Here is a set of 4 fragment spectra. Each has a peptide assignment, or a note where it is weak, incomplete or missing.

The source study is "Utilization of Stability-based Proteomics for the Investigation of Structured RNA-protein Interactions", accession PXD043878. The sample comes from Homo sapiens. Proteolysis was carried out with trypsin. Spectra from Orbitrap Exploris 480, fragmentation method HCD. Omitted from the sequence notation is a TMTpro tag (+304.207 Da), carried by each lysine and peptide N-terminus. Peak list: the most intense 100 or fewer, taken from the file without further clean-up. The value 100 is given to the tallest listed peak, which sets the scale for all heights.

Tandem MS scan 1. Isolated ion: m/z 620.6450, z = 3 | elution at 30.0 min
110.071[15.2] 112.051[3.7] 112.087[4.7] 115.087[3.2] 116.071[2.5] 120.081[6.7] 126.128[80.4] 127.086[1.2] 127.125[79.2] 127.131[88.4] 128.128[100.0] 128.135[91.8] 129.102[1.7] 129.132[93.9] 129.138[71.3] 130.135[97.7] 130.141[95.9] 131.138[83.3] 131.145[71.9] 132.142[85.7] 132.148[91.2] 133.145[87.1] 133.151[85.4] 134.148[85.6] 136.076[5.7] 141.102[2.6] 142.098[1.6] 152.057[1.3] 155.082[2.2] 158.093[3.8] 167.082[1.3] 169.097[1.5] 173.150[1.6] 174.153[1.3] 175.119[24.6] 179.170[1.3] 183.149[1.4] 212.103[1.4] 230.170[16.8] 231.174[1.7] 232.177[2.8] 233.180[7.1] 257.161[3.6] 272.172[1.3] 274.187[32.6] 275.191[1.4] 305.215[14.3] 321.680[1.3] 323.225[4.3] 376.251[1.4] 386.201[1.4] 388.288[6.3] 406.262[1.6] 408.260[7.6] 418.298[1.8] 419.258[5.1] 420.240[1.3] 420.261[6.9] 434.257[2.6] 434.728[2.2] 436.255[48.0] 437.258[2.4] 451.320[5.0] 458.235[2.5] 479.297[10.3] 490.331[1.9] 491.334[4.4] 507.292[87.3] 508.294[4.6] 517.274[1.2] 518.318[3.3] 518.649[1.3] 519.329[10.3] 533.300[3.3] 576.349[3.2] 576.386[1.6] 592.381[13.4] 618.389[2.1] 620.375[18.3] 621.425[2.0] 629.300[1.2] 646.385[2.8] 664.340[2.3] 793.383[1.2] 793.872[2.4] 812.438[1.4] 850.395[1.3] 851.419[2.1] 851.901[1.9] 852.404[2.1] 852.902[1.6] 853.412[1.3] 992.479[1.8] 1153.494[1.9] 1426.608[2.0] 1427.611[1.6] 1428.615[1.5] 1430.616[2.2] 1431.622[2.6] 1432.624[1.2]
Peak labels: 112.087 (immonium R-NH3), 120.081 (immonium F), 126.128 (tag reporter), 127.125 (tag reporter), 127.131 (tag reporter), 128.128 (tag reporter), 128.135 (tag reporter), 129.132 (tag reporter), 129.138 (tag reporter), 130.135 (tag reporter), 130.141 (tag reporter), 131.138 (tag reporter), 131.145 (tag reporter), 132.142 (tag reporter), 132.148 (tag reporter), 133.145 (tag reporter), 133.151 (tag reporter), 134.148 (tag reporter), 136.076 (immonium Y), 158.093 (y1-NH3), 175.119 (y1), 257.161 (y2-NH3), 274.187 (y2), 275.191 (y2 isotope), 305.215 (intact tag), 406.262 (a1), 434.257 (b1), 434.728 (b4 2+), 517.274 (y5), 664.340 (y6), 793.383 (y7), 793.872 (b11 2+), 851.419 (b4-NH3), 992.479 (y9)
Hits:
- EYRDAQEFGADVR: 99%
Calculated mass: 1858.9134 Da | Intensity explained: 81% | Protein match: Bromodomain-containing protein 4 (BRD4, O60885)

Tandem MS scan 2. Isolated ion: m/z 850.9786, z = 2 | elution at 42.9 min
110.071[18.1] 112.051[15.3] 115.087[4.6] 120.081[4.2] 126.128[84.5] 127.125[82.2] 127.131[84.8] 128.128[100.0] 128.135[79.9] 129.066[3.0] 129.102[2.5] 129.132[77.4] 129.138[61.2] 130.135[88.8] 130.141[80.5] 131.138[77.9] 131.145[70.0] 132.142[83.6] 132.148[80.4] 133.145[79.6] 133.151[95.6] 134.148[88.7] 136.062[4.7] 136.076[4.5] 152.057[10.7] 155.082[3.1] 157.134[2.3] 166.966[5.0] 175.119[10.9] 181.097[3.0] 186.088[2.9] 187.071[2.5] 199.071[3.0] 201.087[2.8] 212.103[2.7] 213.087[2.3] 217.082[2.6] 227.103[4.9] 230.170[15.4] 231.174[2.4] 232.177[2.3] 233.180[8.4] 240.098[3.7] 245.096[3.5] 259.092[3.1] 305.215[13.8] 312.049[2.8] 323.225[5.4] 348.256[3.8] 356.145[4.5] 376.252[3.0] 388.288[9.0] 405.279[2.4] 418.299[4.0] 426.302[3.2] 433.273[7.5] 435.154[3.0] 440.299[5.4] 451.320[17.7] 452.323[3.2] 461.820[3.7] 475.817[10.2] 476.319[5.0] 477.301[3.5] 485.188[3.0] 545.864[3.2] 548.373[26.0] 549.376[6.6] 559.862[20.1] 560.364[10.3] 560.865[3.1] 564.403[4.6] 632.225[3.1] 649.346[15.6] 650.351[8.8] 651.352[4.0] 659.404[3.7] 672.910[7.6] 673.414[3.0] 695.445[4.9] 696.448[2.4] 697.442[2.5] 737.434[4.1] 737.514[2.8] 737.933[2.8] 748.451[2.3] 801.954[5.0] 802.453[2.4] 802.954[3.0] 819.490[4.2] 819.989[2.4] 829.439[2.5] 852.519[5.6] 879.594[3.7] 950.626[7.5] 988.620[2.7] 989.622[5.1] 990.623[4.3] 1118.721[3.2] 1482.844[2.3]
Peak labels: 126.128 (tag reporter), 127.125 (tag reporter), 127.131 (tag reporter), 128.128 (tag reporter), 128.135 (tag reporter), 129.132 (tag reporter), 129.138 (tag reporter), 130.135 (tag reporter), 130.141 (tag reporter), 131.138 (tag reporter), 131.145 (tag reporter), 132.142 (tag reporter), 132.148 (tag reporter), 133.145 (tag reporter), 133.151 (tag reporter), 134.148 (tag reporter), 305.215 (intact tag), 405.279 (a1), 433.273 (b1), 451.320 (y1), 452.323 (y1 isotope), 564.403 (y2), 649.346 (b3), 650.351 (b3 isotope), 651.352 (b3 2nd isotope), 695.445 (y3), 696.448 (y3 isotope), 829.439 (b5-CH4SO), 988.620 (y6-CH4SO)
Hits:
- QTDPM(+15.99)IMLK: 90%
Calculated mass: 1699.9498 Da | Intensity explained: 79% | Protein match: WD40 repeat-containing protein SMU1 (SMU1, Q2TAY7)

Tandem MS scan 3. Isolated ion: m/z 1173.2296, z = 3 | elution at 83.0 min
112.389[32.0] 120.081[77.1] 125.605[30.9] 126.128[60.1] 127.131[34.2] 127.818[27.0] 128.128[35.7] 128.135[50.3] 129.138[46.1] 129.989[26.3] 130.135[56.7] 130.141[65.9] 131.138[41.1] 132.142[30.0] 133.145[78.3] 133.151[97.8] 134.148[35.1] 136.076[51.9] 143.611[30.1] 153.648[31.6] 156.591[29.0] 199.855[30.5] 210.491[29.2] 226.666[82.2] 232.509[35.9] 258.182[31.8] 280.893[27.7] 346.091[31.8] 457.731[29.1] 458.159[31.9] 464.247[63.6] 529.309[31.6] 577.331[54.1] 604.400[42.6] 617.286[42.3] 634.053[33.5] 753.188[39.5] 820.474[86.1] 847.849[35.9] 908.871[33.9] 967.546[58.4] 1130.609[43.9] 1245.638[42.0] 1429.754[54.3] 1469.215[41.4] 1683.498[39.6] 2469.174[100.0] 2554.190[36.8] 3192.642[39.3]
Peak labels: 120.081 (immonium F), 126.128 (tag reporter), 127.131 (tag reporter), 128.128 (tag reporter), 128.135 (tag reporter), 129.138 (tag reporter), 130.135 (tag reporter), 130.141 (tag reporter), 131.138 (tag reporter), 132.142 (tag reporter), 133.145 (tag reporter), 133.151 (tag reporter), 134.148 (tag reporter), 136.076 (immonium Y), 464.247 (y4), 577.331 (y5), 604.400 (b3), 820.474 (b5), 967.546 (b6), 1130.609 (b7), 1245.638 (b8), 1429.754 (y13-CH4SO)
Hits:
- TVVSEFYDEM(+15.99)IFQDPTAMM(+15.99)QQLLTTSR: 35%
- TVVSEFYDEM(+15.99)IFQDPTAM(+15.99)MQQLLTTSR: 30%
- TVVSEFYDEMIFQDPTAM(+15.99)M(+15.99)QQLLTTSR: 25%
The site of the modification is ambiguous.
Protein match: YEATS domain-containing protein 4 (YEATS4, O95619)

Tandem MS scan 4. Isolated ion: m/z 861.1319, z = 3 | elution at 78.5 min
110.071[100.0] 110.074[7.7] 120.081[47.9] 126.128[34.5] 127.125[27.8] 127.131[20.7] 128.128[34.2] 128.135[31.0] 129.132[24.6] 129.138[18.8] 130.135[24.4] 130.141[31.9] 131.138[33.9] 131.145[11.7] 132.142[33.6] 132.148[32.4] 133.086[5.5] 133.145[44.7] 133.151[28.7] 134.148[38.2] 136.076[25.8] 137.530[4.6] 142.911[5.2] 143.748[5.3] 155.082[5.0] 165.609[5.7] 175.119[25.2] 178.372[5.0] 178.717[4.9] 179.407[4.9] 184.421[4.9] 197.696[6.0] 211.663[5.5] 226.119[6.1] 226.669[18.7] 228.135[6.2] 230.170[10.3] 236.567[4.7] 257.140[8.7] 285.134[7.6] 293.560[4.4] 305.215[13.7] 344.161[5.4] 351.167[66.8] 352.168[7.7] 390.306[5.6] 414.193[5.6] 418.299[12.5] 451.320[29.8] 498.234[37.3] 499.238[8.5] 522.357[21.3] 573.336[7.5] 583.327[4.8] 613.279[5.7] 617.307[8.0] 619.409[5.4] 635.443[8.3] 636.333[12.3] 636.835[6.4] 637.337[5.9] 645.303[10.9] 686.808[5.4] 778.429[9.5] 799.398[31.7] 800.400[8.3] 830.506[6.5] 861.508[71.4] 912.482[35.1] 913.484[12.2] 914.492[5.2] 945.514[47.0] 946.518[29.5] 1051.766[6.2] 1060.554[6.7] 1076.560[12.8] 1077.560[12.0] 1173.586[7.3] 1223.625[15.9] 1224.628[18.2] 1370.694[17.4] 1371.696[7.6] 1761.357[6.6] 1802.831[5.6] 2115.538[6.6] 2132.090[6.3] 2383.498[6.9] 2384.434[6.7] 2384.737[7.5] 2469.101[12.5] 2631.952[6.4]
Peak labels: 120.081 (immonium F), 126.128 (tag reporter), 127.125 (tag reporter), 127.131 (tag reporter), 128.128 (tag reporter), 128.135 (tag reporter), 129.132 (tag reporter), 129.138 (tag reporter), 130.135 (tag reporter), 130.141 (tag reporter), 131.138 (tag reporter), 131.145 (tag reporter), 132.142 (tag reporter), 132.148 (tag reporter), 133.145 (tag reporter), 133.151 (tag reporter), 134.148 (tag reporter), 136.076 (immonium Y), 305.215 (intact tag), 390.306 (a1), 418.299 (b1), 451.320 (y1), 522.357 (y2), 635.443 (y3), 636.333 (b3), 637.337 (b3 isotope), 799.398 (b4), 800.400 (b4 isotope), 912.482 (b5), 913.484 (b5 isotope), 914.492 (b5 2nd isotope), 1173.586 (b7)
Hits:
- ICDYLFNVSDSSALNLAK: 90%
Calculated mass: 2580.3755 Da | Intensity explained: 49% | Protein match: Double-stranded RNA-specific adenosine deaminase (ADAR, P55265)